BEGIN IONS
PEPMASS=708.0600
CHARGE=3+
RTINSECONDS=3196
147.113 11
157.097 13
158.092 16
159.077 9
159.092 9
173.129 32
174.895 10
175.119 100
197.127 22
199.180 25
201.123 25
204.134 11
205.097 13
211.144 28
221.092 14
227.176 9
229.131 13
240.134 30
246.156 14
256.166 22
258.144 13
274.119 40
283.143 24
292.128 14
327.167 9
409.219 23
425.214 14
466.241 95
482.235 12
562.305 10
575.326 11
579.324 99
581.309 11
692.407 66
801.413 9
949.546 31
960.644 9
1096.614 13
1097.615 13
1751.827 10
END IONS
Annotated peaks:
* 175.119 = y1+
* 246.156 = y2+
* 409.219 = y3+
* 466.241 = y4+
* 579.324 = y5+
* 692.407 = y6+
* 949.546 = y9+
* 1096.614 = y10+
* 157.097 = b2+
* 256.166 = b3+
* 158.092 = y1-NH3+
* 229.131 = y2-NH3+
* 581.309 = b8-H2O+
* 159.077 = int GT
* 173.129 = int TV-CO
* 199.180 = int LI-CO
* 201.123 = int TV
* 205.097 = int FG
* 221.092 = int GY
* 227.176 = int LI
* 240.134 = int GTV-H2O
* 258.144 = int GTV
* 274.119 = int FGS-H2O
* 292.128 = int FGS
* 1097.615 = y10+ M+1
Rank 1: VGVAGSGAGIGTVFGSLIIGYAR
Match probability: 90%
Alternative assignments: nothing close
Molecular formula: C96H156N26O28
Precursor error: -0.0 ppm
Explained intensity: 79%
Backbone bonds with an ion: 10 of 22
Precursor neutral mass: 2121.158 Da

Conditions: The sample originates from Homo sapiens. Ion dissociation was performed by HCD.